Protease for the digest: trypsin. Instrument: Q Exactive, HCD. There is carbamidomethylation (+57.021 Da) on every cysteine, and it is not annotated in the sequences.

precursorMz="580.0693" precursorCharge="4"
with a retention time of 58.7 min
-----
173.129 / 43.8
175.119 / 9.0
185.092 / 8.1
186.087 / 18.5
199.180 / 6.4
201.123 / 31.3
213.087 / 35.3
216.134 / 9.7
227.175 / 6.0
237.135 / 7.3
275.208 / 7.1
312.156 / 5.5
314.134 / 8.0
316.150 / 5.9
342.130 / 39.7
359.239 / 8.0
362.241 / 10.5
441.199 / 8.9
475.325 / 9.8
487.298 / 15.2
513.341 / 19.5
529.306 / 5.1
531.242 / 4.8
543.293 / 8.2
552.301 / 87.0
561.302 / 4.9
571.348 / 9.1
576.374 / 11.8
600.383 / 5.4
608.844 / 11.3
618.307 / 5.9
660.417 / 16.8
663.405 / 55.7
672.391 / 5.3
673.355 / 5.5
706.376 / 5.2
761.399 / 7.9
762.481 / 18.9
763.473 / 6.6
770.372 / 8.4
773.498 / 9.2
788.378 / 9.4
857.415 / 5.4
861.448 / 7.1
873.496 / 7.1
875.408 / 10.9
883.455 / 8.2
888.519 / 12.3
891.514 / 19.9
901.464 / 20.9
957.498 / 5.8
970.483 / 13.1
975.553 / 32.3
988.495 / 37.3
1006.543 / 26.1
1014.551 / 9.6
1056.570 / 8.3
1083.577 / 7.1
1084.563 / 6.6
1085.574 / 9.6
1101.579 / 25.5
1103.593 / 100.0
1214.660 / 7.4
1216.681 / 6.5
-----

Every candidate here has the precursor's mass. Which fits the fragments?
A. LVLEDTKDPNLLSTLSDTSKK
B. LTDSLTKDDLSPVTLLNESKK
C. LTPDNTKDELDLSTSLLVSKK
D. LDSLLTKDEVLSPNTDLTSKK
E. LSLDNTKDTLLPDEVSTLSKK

Choose E, LSLDNTKDTLLPDEVSTLSKK. The number of matched b and y ions is 2 for A, 2 for B, 2 for C, 5 for D and 17 for E.

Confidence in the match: 0.99
Fragment ions: 1103.593 y10, 552.301 y10++, 663.405 y6, 173.129 a2, 342.130 internal PDE, 988.495 b9, 213.087 internal PD, 201.123 b2, 1006.543 y9, 1101.579 b10, 891.514 y8, 762.481 y7, 970.483 b9-H2O, 576.374 y5, 608.844 y11++, 362.241 y3, 475.325 y4, 216.134 internal SK, 1085.574 y10-H2O, 441.199 internal PDEV, 543.293 y10-H2O++, 185.092 internal PD-CO, 1214.660 b11, 1083.577 b10-H2O, 873.496 y8-H2O, 275.208 y2, 1084.563 b10-NH3, 1216.681 y11, 199.180 internal LL-CO, 227.175 internal LL, 316.150 internal SLD, 706.376 y19+++